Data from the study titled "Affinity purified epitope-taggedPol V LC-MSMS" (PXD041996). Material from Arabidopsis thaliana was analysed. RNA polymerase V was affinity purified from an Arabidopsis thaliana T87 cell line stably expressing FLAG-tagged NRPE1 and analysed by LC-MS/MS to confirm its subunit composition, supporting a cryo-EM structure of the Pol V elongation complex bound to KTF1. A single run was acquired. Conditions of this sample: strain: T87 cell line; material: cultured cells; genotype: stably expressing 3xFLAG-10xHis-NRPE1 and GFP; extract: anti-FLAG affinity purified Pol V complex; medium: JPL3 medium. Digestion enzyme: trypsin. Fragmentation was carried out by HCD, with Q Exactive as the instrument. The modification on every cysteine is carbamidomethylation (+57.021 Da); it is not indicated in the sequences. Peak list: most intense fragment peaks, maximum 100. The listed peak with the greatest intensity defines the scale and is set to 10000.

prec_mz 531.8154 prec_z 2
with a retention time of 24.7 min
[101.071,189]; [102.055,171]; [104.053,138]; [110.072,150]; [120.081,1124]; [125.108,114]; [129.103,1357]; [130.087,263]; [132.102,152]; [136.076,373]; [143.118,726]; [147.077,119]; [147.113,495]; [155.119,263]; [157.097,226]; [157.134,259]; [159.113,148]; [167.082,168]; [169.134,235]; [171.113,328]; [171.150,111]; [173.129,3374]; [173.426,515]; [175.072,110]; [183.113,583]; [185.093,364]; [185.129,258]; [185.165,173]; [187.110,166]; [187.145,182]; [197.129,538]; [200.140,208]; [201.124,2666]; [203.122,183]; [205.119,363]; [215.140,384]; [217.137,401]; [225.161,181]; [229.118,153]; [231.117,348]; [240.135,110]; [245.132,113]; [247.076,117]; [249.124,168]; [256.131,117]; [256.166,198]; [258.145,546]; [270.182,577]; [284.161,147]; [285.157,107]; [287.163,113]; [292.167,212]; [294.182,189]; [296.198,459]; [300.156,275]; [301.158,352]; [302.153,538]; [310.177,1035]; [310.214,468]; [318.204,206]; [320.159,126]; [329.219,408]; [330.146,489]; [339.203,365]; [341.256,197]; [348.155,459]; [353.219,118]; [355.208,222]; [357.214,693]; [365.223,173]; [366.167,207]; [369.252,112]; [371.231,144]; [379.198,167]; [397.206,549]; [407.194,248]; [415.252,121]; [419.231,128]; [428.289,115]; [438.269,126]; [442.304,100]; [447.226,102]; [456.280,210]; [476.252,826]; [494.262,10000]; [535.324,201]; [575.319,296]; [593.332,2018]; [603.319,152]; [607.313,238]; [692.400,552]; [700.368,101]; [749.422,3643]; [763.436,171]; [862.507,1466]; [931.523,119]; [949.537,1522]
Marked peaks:
129.103 → y1-H2O
130.087 → y1-NH3
136.076 → imm. Y
143.118 → internal LG-CO
147.113 → y1
157.097 → internal GV
167.082 → internal PS-H2O
169.134 → internal VP-CO
171.113 → internal LG
173.129 → a2
183.113 → b2-H2O
185.093 → internal PS
197.129 → internal VP
201.124 → b2
240.135 → internal SLG-H2O
256.166 → internal GVV
258.145 → internal SLG
270.182 → internal LGV
284.161 → internal VPS
292.167 → y2-H2O
296.198 → b3-H2O
310.177 → y2
330.146 → internal PSY-H2O
348.155 → internal PSY
353.219 → b4-H2O
357.214 → internal SLGV
369.252 → internal LGVV
371.231 → b4
379.198 → y3-H2O
397.206 → y3
447.226 → internal VPSY
476.252 → y4-H2O
494.262 → y4
575.319 → y5-H2O
593.332 → y5
692.400 → y6
749.422 → y7
862.507 → y8
931.523 → y9-H2O
949.537 → y9
Ranked matches: {"ISLGVVPSYK": 0.99}
Modified residues: none | Formula: C50H83N11O14 | Theoretical neutral mass: 1061.6121 Da | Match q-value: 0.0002 | Precursor neutral mass: 1061.616 Da | Residues the ladder does not order: none